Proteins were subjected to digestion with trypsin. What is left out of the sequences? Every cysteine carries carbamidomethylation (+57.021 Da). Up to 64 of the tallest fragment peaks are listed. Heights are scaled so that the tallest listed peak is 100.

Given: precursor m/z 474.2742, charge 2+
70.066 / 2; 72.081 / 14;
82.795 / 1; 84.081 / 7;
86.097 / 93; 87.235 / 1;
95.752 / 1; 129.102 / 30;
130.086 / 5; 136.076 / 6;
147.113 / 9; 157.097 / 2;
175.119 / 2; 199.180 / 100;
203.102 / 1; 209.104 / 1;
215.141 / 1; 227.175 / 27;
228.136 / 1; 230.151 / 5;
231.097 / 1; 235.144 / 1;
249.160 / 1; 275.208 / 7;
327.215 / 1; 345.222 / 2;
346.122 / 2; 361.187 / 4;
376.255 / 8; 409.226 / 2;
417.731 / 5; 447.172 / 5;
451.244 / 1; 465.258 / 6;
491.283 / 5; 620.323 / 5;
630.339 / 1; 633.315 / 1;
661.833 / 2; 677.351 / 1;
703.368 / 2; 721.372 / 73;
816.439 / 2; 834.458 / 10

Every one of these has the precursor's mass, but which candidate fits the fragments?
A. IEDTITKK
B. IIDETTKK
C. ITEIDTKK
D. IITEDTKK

D.

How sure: near certain
Marked peaks: {"immonium K-NH3": 84.081, "immonium L/I": 86.097, "y1-H2O": 129.102, "y1-NH3": 130.086, "y1": 147.113, "a2": 199.180, "internal TE-CO": 203.102, "internal IT": 215.141, "b2": 227.175, "internal TK": 230.151, "internal TE": 231.097, "y2": 275.208, "internal TED": 346.122, "y6++": 361.187, "y3": 376.255, "y7++": 417.731, "internal TEDT": 447.172, "y4": 491.283, "y5": 620.323, "y6-H2O": 703.368, "y6": 721.372, "y7-H2O": 816.439, "y7": 834.458}